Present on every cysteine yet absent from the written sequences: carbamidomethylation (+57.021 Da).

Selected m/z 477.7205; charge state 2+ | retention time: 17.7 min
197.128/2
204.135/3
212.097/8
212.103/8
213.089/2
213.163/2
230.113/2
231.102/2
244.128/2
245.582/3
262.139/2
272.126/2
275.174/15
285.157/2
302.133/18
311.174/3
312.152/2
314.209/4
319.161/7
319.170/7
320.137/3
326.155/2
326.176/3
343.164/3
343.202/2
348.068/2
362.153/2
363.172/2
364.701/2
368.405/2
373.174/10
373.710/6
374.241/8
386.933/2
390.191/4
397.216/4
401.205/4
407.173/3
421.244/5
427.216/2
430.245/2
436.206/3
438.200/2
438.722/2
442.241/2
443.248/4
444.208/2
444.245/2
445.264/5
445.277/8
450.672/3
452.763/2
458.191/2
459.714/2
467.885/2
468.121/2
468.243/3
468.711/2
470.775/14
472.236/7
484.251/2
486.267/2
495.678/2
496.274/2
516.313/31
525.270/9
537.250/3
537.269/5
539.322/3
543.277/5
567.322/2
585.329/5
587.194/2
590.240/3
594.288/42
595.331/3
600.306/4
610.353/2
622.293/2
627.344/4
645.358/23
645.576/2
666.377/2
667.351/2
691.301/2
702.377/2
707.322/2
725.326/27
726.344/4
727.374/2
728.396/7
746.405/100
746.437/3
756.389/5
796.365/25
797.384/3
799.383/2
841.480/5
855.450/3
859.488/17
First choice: GTAMGFAGDK
Est. probability: 99%
Modified residues: none | Monoisotopic mass: 953.4277 Da | Mass error: -1.3 ppm | Organism: Brucella abortus | Residues whose order the peaks leave open: G1-T2, F6-A7, D9-K10
Explained peaks: y6 at 594.288, y7 at 725.326, y8 at 796.365, y3-NH3 at 302.133, y4-NH3 at 373.174, b3-H2O at 212.103, y3 at 319.161, y5 at 537.269, int(AMGF) at 407.173, precursor-H2O^2 at 468.711, b3 at 230.113, y7^2 at 363.172, y2-H2O at 244.128, y7-H2O at 707.322, y2 at 262.139

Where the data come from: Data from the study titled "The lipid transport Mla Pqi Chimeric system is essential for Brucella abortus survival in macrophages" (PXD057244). The sample comes from Brucella abortus. Sample conditions: material: cell lysate; extract: Strep-tag affinity pull-down of MpcA (MagStrep XT beads). The digest was prepared with trypsin. Instrument for these spectra: timsTOF Pro.